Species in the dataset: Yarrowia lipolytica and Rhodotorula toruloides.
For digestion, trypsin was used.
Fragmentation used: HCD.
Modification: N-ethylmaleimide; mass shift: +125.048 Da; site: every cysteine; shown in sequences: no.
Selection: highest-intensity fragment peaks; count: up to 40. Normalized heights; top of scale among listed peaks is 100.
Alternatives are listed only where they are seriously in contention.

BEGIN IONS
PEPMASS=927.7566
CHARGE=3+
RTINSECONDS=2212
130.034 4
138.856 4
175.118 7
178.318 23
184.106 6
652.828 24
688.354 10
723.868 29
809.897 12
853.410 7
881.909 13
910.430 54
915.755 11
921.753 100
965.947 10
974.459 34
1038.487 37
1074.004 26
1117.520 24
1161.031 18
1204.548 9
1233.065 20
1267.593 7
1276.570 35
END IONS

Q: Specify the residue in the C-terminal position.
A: Arginine, symbol R.

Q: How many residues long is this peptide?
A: The peptide has 30 residues.

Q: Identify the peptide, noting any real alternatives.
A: QTSGSSSAQQGGSGDAAPAMGRPFGGTSAR
Certainty: 0.99

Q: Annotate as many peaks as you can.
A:
- 175.118: y1
- 652.828: y13²⁺
- 688.354: y14²⁺
- 723.868: y15²⁺
- 809.897: y17²⁺
- 853.410: y18²⁺
- 881.909: y19²⁺
- 910.430: y20²⁺
- 921.753: precursor-H2O³⁺
- 965.947: y21-NH3²⁺
- 974.459: y21²⁺
- 1038.487: y22²⁺
- 1074.004: y23²⁺
- 1117.520: b24²⁺
- 1161.031: y25²⁺
- 1204.548: y26²⁺
- 1233.065: y27²⁺
- 1267.593: y28-H2O²⁺
- 1276.570: y28²⁺

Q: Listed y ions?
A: y1, y13, y14, y15, y17, y18, y19, y20, y21, y22, y23, y25, y26, y27 and y28.

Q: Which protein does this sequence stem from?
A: non-specific serine/threonine protein kinase (AAT19DRAFT_11164, A0A2S9ZXD3, Rhodotorula toruloides), residues 680 to 709; number of other genes with the same peptide: 1.

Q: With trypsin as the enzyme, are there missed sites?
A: No, none.

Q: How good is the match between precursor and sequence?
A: Calculation gives m/z 927.7584, hence an error of -1.9 ppm.